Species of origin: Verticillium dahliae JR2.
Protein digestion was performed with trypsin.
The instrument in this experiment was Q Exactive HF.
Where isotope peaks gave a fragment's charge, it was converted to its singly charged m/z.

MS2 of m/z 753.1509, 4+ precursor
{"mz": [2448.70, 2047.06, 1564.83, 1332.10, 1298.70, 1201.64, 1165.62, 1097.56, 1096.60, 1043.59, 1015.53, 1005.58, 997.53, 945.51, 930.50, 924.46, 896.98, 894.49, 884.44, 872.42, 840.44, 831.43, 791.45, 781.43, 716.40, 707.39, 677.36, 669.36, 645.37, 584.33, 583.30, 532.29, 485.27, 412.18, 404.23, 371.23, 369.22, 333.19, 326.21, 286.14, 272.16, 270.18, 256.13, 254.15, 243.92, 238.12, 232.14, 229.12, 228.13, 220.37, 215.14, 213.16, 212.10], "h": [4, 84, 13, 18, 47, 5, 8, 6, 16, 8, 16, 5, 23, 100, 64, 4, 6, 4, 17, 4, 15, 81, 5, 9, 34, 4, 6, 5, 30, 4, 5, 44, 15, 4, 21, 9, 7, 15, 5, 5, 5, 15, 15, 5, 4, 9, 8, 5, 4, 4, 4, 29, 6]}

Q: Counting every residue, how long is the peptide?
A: It contains 30 residues.

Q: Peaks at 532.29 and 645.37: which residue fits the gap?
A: Between the peaks lies a gap of 113.08, matching leucine or isoleucine (L/I), for which the residue mass is 113.08.

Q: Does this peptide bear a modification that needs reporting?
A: None.

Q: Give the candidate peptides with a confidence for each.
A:
* VDANLKDQLVSVEGTAAPSAIVDAIQATGR 99%

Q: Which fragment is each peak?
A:
int(LV) 213.16
int(NL) 228.13
int(VE) 229.12
y2+ 232.14
int(APS-H2O) 238.12
int(SAI-H2O) 254.15
int(APS) 256.13
int(SAI) 272.16
b3+ 286.14
y3+ 333.19
int(SAIV) 371.23
y4+ 404.23
int(LKDQ) 485.27
y5+ 532.29
y6+ 645.37
y7+ 716.40
y8+ 831.43
b8+ 884.44
y9+ 930.50
b9+ 997.53
y10+ 1043.59
b10+ 1096.60
b11-H2O+ 1165.62
y12+ 1201.64
y13+ 1298.70